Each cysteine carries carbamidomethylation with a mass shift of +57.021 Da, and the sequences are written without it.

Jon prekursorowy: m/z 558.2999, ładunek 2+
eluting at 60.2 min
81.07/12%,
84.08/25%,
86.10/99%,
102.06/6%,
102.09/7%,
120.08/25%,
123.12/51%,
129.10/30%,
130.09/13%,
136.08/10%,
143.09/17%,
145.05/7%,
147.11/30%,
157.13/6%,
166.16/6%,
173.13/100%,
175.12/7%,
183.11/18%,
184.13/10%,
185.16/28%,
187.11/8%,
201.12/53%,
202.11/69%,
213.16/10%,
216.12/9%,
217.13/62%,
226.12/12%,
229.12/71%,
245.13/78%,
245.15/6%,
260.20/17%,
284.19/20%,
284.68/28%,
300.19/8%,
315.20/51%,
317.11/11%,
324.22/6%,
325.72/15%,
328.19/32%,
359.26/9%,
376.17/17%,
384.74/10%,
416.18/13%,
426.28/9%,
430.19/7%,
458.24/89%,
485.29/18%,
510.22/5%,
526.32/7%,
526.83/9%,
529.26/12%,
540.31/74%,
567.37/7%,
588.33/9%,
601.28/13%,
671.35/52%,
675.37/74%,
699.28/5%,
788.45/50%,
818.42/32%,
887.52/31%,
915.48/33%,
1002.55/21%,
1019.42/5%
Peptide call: SLPFMPQPAK [0.99]
PTMs: none
Monoisotopic mass: 1114.5845 Da
Intensity explained: 45%
Bond coverage: 6 of 9
From protein: Light harvesting complex protein (LHCP34, D7FWB9)
Residues: 43-52
Species: Ectocarpus siliculosus
Labelled peaks:
ion	m/z
Imm-K-NH3	84.08
Imm-L/I	86.10
Imm-F	120.08
y1-H2O	129.10
y1-NH3	130.09
y1	147.11
a2	173.13
b2-H2O	183.11
b2	201.12
y3	315.20
PFM internal	376.17
y8++	458.24
y5	540.31
PFMPQ internal	601.28
y6	671.35
y7	818.42
y8	915.48

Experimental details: The sample material stems from Ectocarpus siliculosus. Experimental condition: strain: Ec32; material: histones from isolated nuclei; extract: acid-extracted histones, SDS-PAGE gel band, protease digest. The protease used was trypsin. Fragmentation: HCD; instrument: Q Exactive HF-X.